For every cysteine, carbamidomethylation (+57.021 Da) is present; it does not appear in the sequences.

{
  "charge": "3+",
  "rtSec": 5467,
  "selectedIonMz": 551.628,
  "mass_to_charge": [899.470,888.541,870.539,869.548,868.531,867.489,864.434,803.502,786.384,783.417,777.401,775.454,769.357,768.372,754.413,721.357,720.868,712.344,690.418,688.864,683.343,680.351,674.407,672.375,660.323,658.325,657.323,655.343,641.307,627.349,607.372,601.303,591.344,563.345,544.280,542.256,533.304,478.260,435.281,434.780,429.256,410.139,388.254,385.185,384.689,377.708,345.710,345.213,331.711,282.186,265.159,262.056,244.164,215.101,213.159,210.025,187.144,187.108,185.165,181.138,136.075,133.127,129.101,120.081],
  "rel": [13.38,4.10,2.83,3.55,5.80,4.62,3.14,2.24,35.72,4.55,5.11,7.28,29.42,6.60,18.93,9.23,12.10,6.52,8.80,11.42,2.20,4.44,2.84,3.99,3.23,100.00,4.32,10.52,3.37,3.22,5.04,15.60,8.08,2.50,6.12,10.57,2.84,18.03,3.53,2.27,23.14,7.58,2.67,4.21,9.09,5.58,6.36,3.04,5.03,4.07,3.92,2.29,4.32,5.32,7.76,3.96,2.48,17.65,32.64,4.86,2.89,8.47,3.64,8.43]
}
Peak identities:
y1 +R[+6.0201]	181.14
y2 +T	282.19
y3 +F	429.26
y4 +D	544.28
y5 +G	601.30
y6 +G	658.33
y7 +Q	786.38
y8 +I	899.47
y12^2	720.87
y13^2 +I	777.40
b2 +VI	213.16
b5 +K[+4.0251]DF	607.37
b6 +M[+15.9949]	754.41
b6^2	377.71
b7 +I	867.49
y2-17	265.16
y7-18	768.37
y7-17	769.36
y7-18^2	384.69
y7-17^2	385.19
y12-64^2	688.86
y12-17^2	712.34
a2	185.17
DFM[+15.9949] internal	410.14
K[+4.0251]DFM[+15.9949] internal	542.26
immonium F	120.08
Matches: {"VIK[+4.0251]DFM[+15.9949]IQGGDFTR[+6.0201]": 0.99}
Mods: a SILAC label on K3, oxidation on M6 and a heavy SILAC label on R14; Monoisotopic mass: 1651.8637 Da; Bond coverage: 11 of 13; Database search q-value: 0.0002; Source protein: Peptidyl-prolyl cis-trans isomerase B (PPIB, P23284); Position in protein: 96-109; Organism: Homo sapiens; Order not fixed by the main ion series: K3-F5

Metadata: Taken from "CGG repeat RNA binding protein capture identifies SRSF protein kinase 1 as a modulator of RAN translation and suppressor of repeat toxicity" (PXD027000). Sample: Homo sapiens. The study captures proteins bound to CGG repeat RNA inside cells to find regulators of repeat-associated non-AUG (RAN) translation in FXTAS. HEK293T cells were SILAC-labelled, with light cells expressing a PP7-tagged AUG-nLuc control RNA, medium cells a CGG100 repeat RNA and heavy cells a GGGGCC70 repeat RNA. Tagged RNAs were pulled down via FLAG-tagged PP7 coat protein under basal conditions or after thapsigargin-induced stress, in two independent experiments. Experimental condition: strain: HEK293T; material: cells; extract: FLAG pull-down of PP7-tagged RNA. The digest was prepared with trypsin. These are HCD spectra acquired on Orbitrap Fusion.